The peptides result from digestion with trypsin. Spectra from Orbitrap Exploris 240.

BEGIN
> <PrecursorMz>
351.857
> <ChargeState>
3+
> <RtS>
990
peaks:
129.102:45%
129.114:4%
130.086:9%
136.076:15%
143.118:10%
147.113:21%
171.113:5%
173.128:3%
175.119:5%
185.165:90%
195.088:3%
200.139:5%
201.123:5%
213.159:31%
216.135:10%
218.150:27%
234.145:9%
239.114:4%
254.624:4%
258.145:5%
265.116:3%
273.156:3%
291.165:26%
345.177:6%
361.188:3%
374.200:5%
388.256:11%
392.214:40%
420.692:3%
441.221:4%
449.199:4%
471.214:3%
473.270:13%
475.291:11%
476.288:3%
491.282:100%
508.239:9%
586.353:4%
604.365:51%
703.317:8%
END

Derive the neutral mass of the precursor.
First m/z − 1.00728, then × 3: 1052.549 Da.

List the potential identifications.
SKYEASGIAK
Match confidence: confident, 99%

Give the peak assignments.
y1: 147.113
y2: 218.150
y4: 388.256
y5: 475.291
b2: 216.135
b4: 508.239
b4++: 254.624
y1-H2O: 129.102
y1-NH3: 130.086
y2-H2O: 200.139
y2-NH3: 201.123
b3-H2O: 361.188
Y immonium: 136.076

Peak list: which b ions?
b2 and b4.

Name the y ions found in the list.
y1, y2, y4 and y5.

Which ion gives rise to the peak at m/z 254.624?
The ion observed at m/z 254.624 is b4++. It represents the first 4 residues (SKYE), charge 2+.

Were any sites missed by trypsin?
Yes; the enzyme missed 1, after K2.